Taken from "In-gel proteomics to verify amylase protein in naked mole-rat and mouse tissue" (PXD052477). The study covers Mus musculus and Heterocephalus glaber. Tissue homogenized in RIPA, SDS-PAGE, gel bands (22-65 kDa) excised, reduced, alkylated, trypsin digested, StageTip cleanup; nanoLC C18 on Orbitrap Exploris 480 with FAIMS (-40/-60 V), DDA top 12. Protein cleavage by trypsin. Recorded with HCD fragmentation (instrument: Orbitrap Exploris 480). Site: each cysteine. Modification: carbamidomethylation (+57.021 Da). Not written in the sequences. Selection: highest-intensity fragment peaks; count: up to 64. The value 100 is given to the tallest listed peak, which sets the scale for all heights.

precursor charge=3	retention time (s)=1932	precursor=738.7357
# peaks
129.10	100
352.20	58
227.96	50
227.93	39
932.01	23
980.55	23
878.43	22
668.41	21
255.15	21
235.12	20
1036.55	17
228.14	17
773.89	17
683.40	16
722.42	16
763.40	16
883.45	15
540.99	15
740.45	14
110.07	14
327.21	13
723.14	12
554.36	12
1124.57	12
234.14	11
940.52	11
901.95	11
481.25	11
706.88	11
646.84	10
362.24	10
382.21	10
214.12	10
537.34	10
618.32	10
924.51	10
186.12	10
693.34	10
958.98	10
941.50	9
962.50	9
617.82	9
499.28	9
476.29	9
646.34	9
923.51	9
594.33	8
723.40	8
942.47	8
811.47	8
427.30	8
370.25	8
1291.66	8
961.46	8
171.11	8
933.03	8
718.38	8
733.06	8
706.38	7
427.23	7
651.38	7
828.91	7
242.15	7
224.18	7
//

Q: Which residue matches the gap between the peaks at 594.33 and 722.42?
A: Observed 128.09, residue mass 128.09, matched to lysine (K).

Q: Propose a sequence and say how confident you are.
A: KLQQGIAPSGPTGEQKLEPHV
Conf.: firm

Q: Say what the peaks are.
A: 110.07: Imm-H, 224.18: b(2)-H2O+, 242.15: internal-GIA, 255.15: y(2)+, 352.20: y(3)+, 370.25: b(3)+, 427.23: internal-LQQG, 481.25: y(4)+, 594.33: y(5)+, 617.82: y(11)++, 618.32: y(11)++ isotope, 646.34: y(12)++, 646.84: y(12)++ isotope, 651.38: b(6)-NH3+, 668.41: b(6)+, 722.42: y(6)+, 733.06: p-NH3+++, 773.89: y(15)++, 932.01: b(18)++, 962.50: y(8)-NH3+, 980.55: b(10)+, 1036.55: y(9)+, 1291.66: y(12)+

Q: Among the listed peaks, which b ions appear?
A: b3, b6, b10 and b18.

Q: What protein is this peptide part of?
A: Nucleobindin-2 (NUCB2, A0A0P6JTY2, Heterocephalus glaber), residues 400 to 420.

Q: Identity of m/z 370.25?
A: m/z 370.25, ion b(3)+, the first 3 residues (KLQ), charge 1+.

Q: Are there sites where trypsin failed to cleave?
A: 2 altogether: after K1 and K16.